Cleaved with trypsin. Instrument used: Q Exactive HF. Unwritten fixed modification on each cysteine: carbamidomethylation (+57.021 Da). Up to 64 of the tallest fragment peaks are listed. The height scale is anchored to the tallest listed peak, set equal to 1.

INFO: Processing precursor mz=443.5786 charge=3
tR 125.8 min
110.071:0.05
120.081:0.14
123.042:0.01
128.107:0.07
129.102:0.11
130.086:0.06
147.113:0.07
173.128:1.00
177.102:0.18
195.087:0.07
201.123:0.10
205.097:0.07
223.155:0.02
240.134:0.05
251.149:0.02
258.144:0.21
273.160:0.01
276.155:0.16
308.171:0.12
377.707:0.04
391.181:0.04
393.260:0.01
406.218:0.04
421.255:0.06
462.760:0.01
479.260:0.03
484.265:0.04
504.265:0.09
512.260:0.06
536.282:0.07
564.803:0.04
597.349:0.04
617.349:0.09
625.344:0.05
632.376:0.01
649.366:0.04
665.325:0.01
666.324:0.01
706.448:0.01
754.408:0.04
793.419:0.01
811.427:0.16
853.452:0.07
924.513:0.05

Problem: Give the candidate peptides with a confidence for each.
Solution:
  SIGFIGHILDEK [almost certain]

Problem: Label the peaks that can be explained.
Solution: 173.128 [a2+]; 258.144 [b3+]; 177.102 [internal GF-CO]; 811.427 [y7+]; 276.155 [y2+]; 120.081 [Imm-F]; 308.171 [internal IGH]; 129.102 [y1-H2O+]; 201.123 [b2+]; 617.349 [y5+]; 504.265 [y4+]; 205.097 [internal GF]; 147.113 [y1+]; 195.087 [internal GH]; 130.086 [y1-NH3+]; 421.255 [internal IGHI]; 110.071 [Imm-H]; 240.134 [b3-H2O+]; 924.513 [y8+]; 377.707 [y6++]; 406.218 [y7++]; 564.803 [y10++]; 391.181 [y3+]; 754.408 [y6+]; 479.260 [internal HILD]; 251.149 [internal HI]; 223.155 [internal HI-CO]; 462.760 [y8++]; 793.419 [y7-H2O+]

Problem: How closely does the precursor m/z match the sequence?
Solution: The mass error is +0.3 ppm, as the calculated m/z is 443.5785.

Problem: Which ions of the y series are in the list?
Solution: y1, y2, y3, y4, y5, y6, y7, y8 and y10.